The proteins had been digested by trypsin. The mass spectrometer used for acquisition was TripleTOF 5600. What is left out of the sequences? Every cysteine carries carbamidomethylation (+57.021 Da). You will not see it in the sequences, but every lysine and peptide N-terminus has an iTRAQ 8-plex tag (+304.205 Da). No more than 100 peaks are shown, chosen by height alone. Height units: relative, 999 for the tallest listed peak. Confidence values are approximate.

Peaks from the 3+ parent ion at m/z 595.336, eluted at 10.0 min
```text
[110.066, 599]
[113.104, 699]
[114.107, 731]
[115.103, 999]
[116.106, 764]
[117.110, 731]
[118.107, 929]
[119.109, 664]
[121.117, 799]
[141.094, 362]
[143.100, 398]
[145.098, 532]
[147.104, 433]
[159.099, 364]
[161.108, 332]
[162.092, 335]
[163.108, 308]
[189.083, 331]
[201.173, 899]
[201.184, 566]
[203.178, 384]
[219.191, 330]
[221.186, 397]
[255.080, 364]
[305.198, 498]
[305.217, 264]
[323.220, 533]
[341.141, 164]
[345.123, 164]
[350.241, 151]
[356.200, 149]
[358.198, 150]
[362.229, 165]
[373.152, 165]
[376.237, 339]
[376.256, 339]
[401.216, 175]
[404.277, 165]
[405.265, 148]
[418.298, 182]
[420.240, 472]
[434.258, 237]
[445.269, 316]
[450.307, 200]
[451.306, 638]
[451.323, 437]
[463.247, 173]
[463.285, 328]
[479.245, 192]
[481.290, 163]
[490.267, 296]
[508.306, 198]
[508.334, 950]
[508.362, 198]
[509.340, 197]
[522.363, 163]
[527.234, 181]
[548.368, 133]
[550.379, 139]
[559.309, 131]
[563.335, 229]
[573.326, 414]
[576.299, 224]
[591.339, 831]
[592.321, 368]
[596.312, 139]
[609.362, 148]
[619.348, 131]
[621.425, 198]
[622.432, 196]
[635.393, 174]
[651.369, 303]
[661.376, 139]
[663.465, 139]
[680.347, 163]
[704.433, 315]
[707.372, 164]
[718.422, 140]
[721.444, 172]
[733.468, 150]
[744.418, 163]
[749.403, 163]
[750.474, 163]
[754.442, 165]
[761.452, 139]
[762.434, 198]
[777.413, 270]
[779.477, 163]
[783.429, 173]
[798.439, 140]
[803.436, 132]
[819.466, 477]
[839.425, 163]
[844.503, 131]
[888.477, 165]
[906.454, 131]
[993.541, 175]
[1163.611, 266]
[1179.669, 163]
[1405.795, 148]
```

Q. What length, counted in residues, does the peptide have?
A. 11 residues long.

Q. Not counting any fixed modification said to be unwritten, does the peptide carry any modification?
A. Modifications to report: none.

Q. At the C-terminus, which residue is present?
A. K, that is, lysine.

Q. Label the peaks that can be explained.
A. 113.104 reporter; 114.107 reporter; 115.103 reporter; 116.106 reporter; 117.110 reporter; 118.107 reporter; 119.109 reporter; 121.117 reporter; 305.217 tag ion; 376.256 b1; 445.269 b2-H2O; 451.323 y1; 463.285 b2; 508.334 y2; 509.340 y2 M+1; 573.326 b3-H2O; 591.339 b3; 621.425 y3; 661.376 y9++; 704.433 b4; 750.474 y4; 819.466 b5; 888.477 b6-H2O; 1163.611 b8

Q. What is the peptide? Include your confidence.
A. ASQIDSQEIGK
P(correct): 0.99
Close rivals: nothing close

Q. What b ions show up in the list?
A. b1, b2, b3, b4, b5 and b8.